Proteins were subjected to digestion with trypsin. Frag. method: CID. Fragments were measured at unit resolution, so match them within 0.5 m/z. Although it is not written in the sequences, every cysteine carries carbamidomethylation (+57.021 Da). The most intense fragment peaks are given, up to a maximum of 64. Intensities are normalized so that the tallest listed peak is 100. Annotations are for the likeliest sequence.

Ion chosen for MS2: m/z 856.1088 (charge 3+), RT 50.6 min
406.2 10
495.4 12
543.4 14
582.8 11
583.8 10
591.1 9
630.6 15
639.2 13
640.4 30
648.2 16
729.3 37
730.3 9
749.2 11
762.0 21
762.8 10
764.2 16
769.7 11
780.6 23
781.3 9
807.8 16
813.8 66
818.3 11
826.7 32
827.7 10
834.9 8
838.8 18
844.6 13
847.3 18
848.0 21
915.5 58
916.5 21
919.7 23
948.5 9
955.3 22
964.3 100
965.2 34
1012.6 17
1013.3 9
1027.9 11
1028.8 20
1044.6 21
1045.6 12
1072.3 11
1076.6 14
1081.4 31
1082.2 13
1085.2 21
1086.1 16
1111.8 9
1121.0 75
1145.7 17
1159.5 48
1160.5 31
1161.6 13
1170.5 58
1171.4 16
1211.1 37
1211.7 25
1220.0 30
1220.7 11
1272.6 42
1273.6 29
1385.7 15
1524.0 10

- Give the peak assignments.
  406.2  y3
543.4  y4
729.3  y6
1044.6  y8
1159.5  y9
1272.6  y10
1385.7  y11
964.3  y17(2+)
1027.9  y18(2+)
1085.2  y19(2+)
1121.0  y20(2+)
1170.5  y21(2+)
1220.0  y22(2+)
813.8  y22(3+)
640.4  b6
648.2  b13(2+)
762.0  b15(2+)
826.7  b16(2+)
919.7  b17(2+)
1012.6  b19(2+)
1081.4  b20(2+)
1211.1  b22(2+)
495.4  b5-17
1072.3  b20-18(2+)
780.6  y21(3+) or a8
915.5  y7 or y16(2+)
730.3  y6 M+1
1045.6  y8 M+1
1160.5  y9 M+1
1273.6  y10 M+1

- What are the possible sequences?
  * KVVANKPASGTQIIDEWGEHQMK [99%]